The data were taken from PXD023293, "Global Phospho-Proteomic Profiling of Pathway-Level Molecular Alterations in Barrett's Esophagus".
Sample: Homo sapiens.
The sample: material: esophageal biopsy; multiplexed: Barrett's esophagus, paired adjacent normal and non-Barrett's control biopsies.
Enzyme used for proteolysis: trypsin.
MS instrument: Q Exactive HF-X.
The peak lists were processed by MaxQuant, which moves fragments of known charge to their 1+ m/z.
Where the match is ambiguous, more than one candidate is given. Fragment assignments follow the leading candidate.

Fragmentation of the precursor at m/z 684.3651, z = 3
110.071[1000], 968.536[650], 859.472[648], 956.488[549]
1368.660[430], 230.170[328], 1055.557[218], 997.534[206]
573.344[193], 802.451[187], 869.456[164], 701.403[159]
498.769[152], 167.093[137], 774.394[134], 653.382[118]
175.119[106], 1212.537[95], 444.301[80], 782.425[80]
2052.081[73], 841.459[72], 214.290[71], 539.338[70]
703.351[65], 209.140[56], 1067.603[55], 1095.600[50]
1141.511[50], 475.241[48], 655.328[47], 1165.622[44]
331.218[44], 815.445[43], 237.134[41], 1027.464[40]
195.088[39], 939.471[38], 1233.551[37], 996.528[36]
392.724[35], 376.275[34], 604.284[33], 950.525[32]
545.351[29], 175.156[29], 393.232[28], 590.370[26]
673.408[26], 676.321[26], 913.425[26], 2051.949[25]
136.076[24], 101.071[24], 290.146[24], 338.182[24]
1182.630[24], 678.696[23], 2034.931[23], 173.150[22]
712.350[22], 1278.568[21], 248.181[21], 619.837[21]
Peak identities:
110.071,imm H
968.536,a7+
859.472,b6+
956.488,y6+
230.170,intact tag
1055.557,y7+
573.344,b3+
802.451,b5+
869.456,y5+
701.403,b4+
498.769,b7++
167.093,int GH-CO
653.382,y3+
444.301,b2+
782.425,y4+
841.459,b6-H2O+
539.338,y2+
209.140,int HV-CO
1067.603,a8+
1095.600,b8+
331.218,b1+
237.134,int HV
195.088,int GH
939.471,y6-NH3+
996.528,b7+
545.351,a3+
673.408,a4+
136.076,imm Y
101.071,imm Q
1182.630,b9+
678.696,p-NH3+++
Sequence: [TMT6plex]-TLEQTGHVSSENK[TMT6plex]Y
Probability: 0.99
Modifications: a TMT 6/10/11-plex tag on the N-terminus and a TMT 6/10/11-plex tag on K13; Calculated monoisotopic mass: 2050.0737 Da; Precursor mass error: -0.1 ppm; Matched intensity: 73%; Source protein: Ras GTPase-activating-like protein IQGAP2 (IQGAP2, Q13576); Precursor neutral mass: 2050.073 Da